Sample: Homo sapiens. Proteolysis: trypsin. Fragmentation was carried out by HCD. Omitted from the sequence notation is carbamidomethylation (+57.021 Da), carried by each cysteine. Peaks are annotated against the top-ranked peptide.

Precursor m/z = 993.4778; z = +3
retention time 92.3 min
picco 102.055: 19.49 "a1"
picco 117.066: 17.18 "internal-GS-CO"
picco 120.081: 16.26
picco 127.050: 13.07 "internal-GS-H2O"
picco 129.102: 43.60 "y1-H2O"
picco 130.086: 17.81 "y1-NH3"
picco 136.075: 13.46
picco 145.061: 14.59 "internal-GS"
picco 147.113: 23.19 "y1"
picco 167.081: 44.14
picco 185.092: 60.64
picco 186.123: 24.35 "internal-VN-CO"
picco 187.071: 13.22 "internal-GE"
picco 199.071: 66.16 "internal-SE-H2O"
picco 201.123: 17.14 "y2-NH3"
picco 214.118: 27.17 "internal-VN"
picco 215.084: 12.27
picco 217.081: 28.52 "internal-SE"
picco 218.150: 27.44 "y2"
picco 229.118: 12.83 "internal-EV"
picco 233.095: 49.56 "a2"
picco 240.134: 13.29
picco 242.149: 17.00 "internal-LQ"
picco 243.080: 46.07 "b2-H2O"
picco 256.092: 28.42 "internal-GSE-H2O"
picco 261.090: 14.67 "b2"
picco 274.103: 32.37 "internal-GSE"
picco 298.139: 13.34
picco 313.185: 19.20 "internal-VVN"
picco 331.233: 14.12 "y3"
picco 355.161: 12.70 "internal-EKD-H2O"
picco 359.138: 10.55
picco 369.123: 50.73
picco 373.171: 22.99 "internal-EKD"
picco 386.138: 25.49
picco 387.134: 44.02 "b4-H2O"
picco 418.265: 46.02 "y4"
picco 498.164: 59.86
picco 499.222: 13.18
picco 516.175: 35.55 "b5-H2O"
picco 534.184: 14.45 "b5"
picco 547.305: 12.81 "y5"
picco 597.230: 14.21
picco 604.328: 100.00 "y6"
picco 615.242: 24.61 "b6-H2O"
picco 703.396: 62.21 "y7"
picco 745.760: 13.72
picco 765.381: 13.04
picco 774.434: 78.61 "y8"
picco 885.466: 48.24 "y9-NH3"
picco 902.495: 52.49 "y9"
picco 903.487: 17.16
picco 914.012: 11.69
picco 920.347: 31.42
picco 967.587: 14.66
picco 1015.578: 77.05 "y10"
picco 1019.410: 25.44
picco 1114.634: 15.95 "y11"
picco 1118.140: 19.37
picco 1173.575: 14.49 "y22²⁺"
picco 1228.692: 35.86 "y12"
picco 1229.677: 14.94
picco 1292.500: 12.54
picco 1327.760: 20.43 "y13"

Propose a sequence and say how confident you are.
1) EMGSEVSEDSEEKDVVNVLQAVGESLAK, probability 0.99

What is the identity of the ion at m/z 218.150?
The annotation at m/z 218.150 is y2, which stands for the last 2 residues (AK), charge 1+.

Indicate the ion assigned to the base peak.
Peak m/z 604.328 -> y6: the last 6 residues (GESLAK), charge 1+.

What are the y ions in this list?
y1, y2, y3, y4, y5, y6, y7, y8, y9, y10, y11, y12, y13 and y22.